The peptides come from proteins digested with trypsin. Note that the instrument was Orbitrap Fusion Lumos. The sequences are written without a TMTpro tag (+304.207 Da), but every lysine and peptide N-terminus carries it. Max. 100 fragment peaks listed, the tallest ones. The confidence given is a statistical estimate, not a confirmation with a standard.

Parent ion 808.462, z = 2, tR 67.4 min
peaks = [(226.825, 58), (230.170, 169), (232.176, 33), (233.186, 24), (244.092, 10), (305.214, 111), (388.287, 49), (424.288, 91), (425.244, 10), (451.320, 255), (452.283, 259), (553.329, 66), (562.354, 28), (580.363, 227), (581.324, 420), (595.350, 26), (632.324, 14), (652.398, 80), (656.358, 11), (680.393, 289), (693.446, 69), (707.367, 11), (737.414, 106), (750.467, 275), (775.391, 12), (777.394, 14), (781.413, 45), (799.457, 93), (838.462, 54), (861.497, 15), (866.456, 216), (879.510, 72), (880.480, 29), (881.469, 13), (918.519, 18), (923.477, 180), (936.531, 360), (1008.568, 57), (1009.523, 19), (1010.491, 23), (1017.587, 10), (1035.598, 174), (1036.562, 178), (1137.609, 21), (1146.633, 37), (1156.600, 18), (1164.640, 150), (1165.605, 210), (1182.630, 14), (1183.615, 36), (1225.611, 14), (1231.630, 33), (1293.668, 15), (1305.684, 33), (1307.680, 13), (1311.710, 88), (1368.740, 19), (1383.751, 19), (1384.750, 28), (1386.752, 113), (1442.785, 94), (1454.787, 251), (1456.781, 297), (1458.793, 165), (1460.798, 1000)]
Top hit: FEVGEGIEK, probability 99%
Matched intensity: 60%; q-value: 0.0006; Measured neutral mass: 1614.909 Da
Fragment annotation: 451.320 y1 | 580.363 y2 | 693.446 y3 | 750.467 y4 | 879.510 y5 | 936.531 y6 | 1035.598 y7 | 1164.640 y8 | 452.283 b1 | 581.324 b2 | 680.393 b3 | 737.414 b4 | 866.456 b5 | 923.477 b6 | 1036.562 b7 | 1165.605 b8 | 562.354 y2-H2O | 861.497 y5-H2O | 918.519 y6-H2O | 1017.587 y7-H2O | 1146.633 y8-H2O | 424.288 a1 | 553.329 a2 | 652.398 a3 | 838.462 a5 | 1008.568 a7 | 1137.609 a8 | 799.457 precursor-H2O++ | 244.092 internal GEG | 305.214 cleaved tag